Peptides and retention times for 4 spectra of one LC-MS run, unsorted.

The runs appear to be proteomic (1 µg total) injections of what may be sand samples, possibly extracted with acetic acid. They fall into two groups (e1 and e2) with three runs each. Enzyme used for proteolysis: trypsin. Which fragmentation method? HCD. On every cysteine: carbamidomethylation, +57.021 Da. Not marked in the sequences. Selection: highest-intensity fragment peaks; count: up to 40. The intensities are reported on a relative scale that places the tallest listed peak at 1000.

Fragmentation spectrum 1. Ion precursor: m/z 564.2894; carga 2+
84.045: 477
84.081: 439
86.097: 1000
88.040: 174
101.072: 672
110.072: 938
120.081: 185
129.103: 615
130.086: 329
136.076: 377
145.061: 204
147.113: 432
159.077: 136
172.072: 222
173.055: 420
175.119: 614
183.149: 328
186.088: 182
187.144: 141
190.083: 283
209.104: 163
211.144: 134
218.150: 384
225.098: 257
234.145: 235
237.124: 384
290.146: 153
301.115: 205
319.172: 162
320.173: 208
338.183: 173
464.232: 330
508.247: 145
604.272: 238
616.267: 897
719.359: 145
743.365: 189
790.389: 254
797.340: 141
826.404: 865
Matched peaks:
y(1) +K 147.113
y(2) +A 218.150
y(7) 719.359
y(8) +A 790.389
y(9)++ +H 464.232
b(3) +ISH 338.183
b(8) 797.340
y(1)-H2O 129.103
y(1)-NH3 130.086
b(3)-H2O 320.173
K-NH3 immonium 84.081
L/I immonium 86.097
D immonium 88.040
H immonium 110.072
Best match: ISHASADDIAK (secure)
Elution time: 13.7 minutes

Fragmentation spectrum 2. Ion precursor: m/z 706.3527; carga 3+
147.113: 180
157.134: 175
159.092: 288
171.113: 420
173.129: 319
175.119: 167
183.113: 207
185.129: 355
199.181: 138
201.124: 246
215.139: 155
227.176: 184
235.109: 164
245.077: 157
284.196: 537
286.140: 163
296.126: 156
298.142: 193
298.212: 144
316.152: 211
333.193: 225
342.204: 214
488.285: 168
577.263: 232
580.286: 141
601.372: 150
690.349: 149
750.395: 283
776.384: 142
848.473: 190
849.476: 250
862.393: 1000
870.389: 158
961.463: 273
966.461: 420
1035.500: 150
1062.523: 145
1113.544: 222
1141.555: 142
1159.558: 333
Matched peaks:
y(1) +K 147.113
y(2) +W 333.193
y(4) +DE 577.263
y(5) +L 690.349
y(7) +GD 862.393
y(8) +V 961.463
y(10) +PT 1159.558
y(10)++ 580.286
b(2) +GI 171.113
b(3) +L 284.196
y(10)-H2O 1141.555
internal SI-CO 173.129
internal SI-H2O 183.113
internal IL-CO 199.181
internal SI 201.124
internal IL 227.176
internal DE 245.077
internal GDL 286.140
internal LDS-H2O 298.142
internal LDS 316.152
internal LLD 342.204
W immonium 159.092
Best match: GILLDSIMDPTVGDLDEWK (secure)
Elution time: 84.7 minutes

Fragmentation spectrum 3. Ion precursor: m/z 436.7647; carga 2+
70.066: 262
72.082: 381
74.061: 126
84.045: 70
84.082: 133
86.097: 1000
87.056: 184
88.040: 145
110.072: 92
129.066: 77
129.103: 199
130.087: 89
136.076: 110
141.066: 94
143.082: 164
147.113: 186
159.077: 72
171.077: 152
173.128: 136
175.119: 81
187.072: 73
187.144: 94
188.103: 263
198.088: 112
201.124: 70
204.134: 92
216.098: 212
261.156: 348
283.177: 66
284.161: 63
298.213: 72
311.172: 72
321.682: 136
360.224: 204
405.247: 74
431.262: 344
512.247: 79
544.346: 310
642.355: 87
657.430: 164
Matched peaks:
y(1) +K 147.113
y(2) +G 204.134
y(3) +G 261.156
y(4) +V 360.224
y(5) +A 431.262
y(6) +I 544.346
y(7) +L 657.430
b(2) +NT 216.098
y(1)-H2O 129.103
y(1)-NH3 130.087
b(2)-H2O 198.088
b(3)-H2O 311.172
a(1) 87.056
a(2) 188.103
internal LIA 298.213
V immonium 72.082
T immonium 74.061
K-NH3 immonium 84.082
L/I immonium 86.097
Best match: NTLIAVGGK (secure)
Elution time: 22.7 minutes

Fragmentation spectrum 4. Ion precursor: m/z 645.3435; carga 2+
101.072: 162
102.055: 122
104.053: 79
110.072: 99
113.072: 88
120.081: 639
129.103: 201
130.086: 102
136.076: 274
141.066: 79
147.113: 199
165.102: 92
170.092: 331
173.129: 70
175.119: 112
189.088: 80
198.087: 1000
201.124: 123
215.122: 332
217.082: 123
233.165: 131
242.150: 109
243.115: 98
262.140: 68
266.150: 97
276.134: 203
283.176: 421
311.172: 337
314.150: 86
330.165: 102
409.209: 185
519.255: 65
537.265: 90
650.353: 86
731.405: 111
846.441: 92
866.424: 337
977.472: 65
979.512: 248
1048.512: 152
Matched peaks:
y(1) +K 147.113
y(2) +D 262.140
y(3) +F 409.209
y(4) +Q 537.265
y(5) +L 650.353
y(7) +SE 866.424
y(8) +I 979.512
b(1) +[Delta:H(2)C(2)]-N 141.066
b(2) +G 198.087
b(3) +L 311.172
y(1)-H2O 129.103
y(1)-NH3 130.086
y(4)-H2O 519.255
a(1) 113.072
a(2) 170.092
a(3) 283.176
internal IS-CO 173.129
internal SE-CO 189.088
internal IS 201.124
internal SE 217.082
internal LQ 242.150
internal QF 276.134
internal ISE 330.165
Q immonium 101.072
E immonium 102.055
F immonium 120.081
Best match: [Delta:H(2)C(2)]-NGLISELQFDK (probable)
Elution time: 59.7 minutes